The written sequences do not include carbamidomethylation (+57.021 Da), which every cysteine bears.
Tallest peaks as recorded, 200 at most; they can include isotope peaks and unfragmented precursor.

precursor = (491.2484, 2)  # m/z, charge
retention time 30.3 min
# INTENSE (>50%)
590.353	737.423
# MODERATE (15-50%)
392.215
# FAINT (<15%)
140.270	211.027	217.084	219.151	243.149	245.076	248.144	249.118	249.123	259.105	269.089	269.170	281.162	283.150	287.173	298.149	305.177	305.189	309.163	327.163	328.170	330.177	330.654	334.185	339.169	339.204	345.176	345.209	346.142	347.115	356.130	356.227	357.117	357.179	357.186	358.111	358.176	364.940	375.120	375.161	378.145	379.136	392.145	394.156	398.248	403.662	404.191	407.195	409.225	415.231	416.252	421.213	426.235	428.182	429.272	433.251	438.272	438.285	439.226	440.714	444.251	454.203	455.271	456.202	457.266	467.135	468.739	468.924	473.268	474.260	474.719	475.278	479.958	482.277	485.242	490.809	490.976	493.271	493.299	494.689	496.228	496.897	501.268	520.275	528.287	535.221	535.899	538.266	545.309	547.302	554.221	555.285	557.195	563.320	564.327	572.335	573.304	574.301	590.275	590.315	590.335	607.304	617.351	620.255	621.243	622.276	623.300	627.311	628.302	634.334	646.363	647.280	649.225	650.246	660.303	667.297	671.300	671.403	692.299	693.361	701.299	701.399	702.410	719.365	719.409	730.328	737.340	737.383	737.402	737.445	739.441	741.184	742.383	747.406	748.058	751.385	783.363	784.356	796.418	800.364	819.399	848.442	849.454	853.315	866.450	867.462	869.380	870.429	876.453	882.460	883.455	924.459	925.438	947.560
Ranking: {"DEFVVSSAK": "90%"}
Modifications: none; Molecular formula: C43H68N10O16; Theoretical neutral mass: 980.4815 Da; Backbone bonds with an ion: 5 of 8; Precursor neutral mass: 980.482 Da; Order not fixed by the main ion series: S7-K9
Peak identities:
a2: 217.084
b2: 245.076
y3-H2O: 287.173
y3: 305.177
internal-VSSA: 345.176
b3: 392.145
y4: 392.215
y5-H2O: 473.268
y5-NH3: 474.260
y6-H2O: 572.335
b5: 590.275
y6: 590.353
y7-H2O: 719.409
y7: 737.423
y8-H2O: 848.442
y8: 866.450

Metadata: The biological source of the sample is Chryseobacterium nematophagum. Sample conditions: material: culture supernatant (secreted proteins); genotype: wild type; time: overnight culture; extract: TCA precipitation. Digest: trypsin. The instrument used was timsTOF HT.